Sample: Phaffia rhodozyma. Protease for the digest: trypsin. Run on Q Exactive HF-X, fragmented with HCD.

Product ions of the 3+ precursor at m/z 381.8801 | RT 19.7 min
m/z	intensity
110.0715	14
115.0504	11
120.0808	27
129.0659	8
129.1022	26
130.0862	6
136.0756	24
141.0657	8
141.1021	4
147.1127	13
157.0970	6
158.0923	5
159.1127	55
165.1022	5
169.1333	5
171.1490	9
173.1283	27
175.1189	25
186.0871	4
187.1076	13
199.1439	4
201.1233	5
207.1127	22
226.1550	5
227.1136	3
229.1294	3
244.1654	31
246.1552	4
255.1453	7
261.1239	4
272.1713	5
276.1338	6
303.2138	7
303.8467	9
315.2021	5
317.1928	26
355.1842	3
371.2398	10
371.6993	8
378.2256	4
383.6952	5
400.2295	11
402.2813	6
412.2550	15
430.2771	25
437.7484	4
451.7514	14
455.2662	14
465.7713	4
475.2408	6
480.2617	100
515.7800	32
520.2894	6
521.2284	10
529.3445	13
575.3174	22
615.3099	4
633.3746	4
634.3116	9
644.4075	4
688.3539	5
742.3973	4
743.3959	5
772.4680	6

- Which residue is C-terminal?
  It is arginine (R).

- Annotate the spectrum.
  * 175.1189 = y1
* 303.2138 = y2
* 402.2813 = y3
* 644.4075 = y5
* 772.4680 = y6
* 455.2662 = y7²⁺
* 303.8467 = y7³⁺
* 158.0923 = y1-NH3
* 378.2256 = y6-NH3²⁺
* 520.2894 = y8-NH3²⁺
* 207.1127 = a2
* 110.0715 = immonium H
* 120.0808 = immonium F

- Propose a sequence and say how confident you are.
  1) SFHQELVKR (99%)